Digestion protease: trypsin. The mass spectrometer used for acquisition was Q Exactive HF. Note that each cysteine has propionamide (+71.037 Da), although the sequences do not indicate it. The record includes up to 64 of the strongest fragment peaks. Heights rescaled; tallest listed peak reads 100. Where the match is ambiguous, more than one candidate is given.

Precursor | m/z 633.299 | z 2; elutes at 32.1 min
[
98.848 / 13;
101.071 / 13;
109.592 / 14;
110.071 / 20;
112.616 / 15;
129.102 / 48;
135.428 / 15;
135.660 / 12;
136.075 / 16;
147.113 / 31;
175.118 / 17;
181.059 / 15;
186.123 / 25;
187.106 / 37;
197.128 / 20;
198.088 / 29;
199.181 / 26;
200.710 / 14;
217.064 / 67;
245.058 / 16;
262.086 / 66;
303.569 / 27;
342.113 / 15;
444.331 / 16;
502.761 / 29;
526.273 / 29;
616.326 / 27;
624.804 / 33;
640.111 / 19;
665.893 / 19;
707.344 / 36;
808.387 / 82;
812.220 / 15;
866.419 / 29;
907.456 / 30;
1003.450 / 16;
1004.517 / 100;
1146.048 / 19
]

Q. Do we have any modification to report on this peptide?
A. Yes, it has oxidation on M1.

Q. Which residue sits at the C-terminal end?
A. It is arginine (R).

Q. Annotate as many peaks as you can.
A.
- 175.118: y(1)
- 707.344: y(6)
- 808.387: y(7)
- 907.456: y(8)
- 1004.517: y(9)
- 502.761: y(9)++
- 262.086: b(2)
- 198.088: b(2)-CH4SO
- 245.058: b(2)-NH3
- 342.113: b(3)-NH3

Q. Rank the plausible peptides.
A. {"M(ox)NPVTAENAFR": "99%"}

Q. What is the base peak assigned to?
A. The ion y(9) gives the peak at m/z 1004.517; it corresponds to the last 9 residues (PVTAENAFR), charge 1+.

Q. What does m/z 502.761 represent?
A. Peak at m/z 502.761, assigned y(9)++: the last 9 residues (PVTAENAFR), charge 2+.